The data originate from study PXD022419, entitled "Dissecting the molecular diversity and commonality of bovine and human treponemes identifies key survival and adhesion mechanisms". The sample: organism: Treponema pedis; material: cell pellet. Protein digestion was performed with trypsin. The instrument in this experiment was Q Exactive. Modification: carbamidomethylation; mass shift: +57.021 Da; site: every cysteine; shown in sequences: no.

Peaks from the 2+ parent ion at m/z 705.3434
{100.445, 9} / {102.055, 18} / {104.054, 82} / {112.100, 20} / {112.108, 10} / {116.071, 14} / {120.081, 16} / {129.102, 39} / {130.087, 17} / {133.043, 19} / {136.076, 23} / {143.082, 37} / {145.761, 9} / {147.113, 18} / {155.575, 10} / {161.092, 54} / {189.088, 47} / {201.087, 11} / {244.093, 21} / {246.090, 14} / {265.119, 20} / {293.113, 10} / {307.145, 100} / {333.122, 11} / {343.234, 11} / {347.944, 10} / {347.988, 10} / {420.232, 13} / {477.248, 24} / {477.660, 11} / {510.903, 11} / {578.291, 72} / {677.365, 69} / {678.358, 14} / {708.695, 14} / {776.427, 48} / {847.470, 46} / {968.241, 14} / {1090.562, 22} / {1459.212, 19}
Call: TSMNEAVVTGLCK
ID confidence: 99%
Molecular formula: C57H100N16O21S2; Matched intensity: 72%; Bonds covered: 10 of 12; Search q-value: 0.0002; Protein: Acetyl-coenzyme A carboxylase carboxyl transferase subunit beta (accD, S6A8V7); Location: 75-87; Observed mass: 1408.672 Da; Stretches of unproven order: T1-S2, N4-E5
Fragment annotation: 102.055 = immonium E, 104.054 = immonium M, 129.102 = y1-H2O+, 130.087 = y1-NH3+, 133.043 = immonium C(cam), 147.113 = y1+, 161.092 = a2+, 189.088 = b2+, 201.087 = EA internal, 244.093 = NE internal, 246.090 = MN internal, 307.145 = y2+, 333.122 = SMN internal, 420.232 = y3+, 477.248 = y4+, 578.291 = y5+, 677.365 = y6+, 776.427 = y7+, 847.470 = y8+, 1090.562 = y10+